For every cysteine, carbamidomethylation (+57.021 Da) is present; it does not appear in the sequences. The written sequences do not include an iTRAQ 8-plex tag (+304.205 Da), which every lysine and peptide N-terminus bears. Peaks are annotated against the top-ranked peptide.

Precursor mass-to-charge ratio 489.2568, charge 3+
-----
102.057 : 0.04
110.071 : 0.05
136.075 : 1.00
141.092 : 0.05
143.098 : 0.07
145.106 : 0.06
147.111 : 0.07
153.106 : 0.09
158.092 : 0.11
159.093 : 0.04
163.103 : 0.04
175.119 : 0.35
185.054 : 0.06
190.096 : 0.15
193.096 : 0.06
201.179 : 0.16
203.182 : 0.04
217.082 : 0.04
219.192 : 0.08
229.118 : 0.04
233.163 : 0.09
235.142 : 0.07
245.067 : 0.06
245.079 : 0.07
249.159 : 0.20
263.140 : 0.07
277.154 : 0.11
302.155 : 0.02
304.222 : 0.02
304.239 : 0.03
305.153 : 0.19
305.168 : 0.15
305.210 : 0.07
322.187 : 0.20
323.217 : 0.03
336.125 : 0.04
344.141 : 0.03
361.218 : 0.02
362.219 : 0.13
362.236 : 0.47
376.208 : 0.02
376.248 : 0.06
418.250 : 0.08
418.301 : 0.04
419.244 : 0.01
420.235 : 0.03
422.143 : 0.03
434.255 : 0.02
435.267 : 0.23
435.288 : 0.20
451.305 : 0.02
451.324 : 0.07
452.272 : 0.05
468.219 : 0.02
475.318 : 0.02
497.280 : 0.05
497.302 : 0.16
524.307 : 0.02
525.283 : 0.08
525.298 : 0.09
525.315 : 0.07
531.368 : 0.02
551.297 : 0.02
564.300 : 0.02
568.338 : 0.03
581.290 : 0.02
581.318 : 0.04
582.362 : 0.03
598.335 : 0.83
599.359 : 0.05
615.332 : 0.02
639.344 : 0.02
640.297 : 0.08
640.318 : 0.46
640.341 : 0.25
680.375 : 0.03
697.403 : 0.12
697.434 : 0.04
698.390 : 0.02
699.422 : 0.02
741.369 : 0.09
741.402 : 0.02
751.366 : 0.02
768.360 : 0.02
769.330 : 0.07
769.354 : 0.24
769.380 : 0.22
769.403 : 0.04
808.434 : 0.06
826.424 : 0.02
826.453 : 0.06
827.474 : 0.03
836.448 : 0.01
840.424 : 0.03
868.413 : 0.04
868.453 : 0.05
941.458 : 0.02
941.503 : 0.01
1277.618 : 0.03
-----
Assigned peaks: 136.08 is imm. Y; 598.34 is y4; 362.24 is b1; 640.32 is b3; 175.12 is y1; 769.35 is b4; 435.27 is y3; 249.16 is YL-28 internal; 322.19 is y2; 497.30 is a2; 697.40 is y5; 277.15 is YL internal; 158.09 is y1-17; 741.37 is a4; 525.30 is b2; 418.25 is y3-17; 245.08 is DE internal; 235.14 is VY-28 internal; 263.14 is VY internal; 808.43 is y6-18; 826.45 is y6; 868.45 is b5; 217.08 is DE-28 internal; 581.32 is y4-17; 229.12 is EV internal; 680.38 is y5-17; 941.46 is y7; 751.37 is b4-18
Proposed peptide: GYDEVYLFR
Estimated confidence: confident, 99%
Runners-up: -
Elemental formula: C62[13C]7H100N15[15N]O19 | Mass error: -4.8 ppm | Explained intensity: 57% | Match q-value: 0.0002 | Organism: Arachis hypogaea | Observed mass: 1464.749 Da

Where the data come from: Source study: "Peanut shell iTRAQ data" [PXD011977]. The sample was prepared from Arachis hypogaea. Sample details: run type: fraction series; material: shell; extract: high-pH reversed-phase peptide fraction; itraq channels: mixed treatment conditions. The protein sample was treated with trypsin for digestion. MS instrument: TripleTOF 5600.